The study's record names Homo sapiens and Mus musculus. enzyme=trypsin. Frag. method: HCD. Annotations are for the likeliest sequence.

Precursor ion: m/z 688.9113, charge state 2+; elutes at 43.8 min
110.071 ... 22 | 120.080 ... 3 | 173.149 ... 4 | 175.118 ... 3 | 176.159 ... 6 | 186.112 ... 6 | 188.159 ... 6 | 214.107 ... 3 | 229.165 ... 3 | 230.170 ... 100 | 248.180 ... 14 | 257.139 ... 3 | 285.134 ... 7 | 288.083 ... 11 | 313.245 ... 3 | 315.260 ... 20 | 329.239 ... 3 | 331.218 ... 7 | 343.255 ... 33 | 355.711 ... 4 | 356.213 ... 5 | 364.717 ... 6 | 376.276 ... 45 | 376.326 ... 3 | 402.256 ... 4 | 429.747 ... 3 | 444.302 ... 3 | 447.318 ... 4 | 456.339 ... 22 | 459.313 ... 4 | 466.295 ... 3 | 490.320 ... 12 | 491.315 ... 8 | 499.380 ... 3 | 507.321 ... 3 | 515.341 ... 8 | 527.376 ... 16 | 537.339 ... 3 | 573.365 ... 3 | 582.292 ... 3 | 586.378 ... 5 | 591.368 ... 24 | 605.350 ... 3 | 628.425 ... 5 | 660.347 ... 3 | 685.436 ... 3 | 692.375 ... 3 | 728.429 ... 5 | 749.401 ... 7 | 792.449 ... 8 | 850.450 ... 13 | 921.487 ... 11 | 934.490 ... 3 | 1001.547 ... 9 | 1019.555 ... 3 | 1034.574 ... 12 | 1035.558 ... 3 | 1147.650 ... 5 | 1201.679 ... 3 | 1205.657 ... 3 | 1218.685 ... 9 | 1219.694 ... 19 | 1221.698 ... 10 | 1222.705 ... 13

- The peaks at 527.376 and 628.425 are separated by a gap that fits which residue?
  Gap of 101.049 observed, consistent with residue mass 101.048 for threonine (T).

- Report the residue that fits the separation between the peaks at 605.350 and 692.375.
  The spacing of 87.025 matches serine (S), whose residue mass is 87.032.

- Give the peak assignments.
  230.170 intact tag, 315.260 a1, 343.255 b1, 376.276 y1, 456.339 b2, 499.380 a3, 527.376 b3, 605.350 y3, 628.425 b4, 685.436 b5, 692.375 y4, 749.401 y5, 850.450 y6, 921.487 y7, 1001.547 b8, 1034.574 y8

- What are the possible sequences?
  [+229.1629]-LLATGSNDK[+229.1629] (99%)

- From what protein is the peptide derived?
  WD repeat-containing protein 47 (WDR47, O94967, Homo sapiens), residues 675 to 683; it is shared, with other genes numbering 1.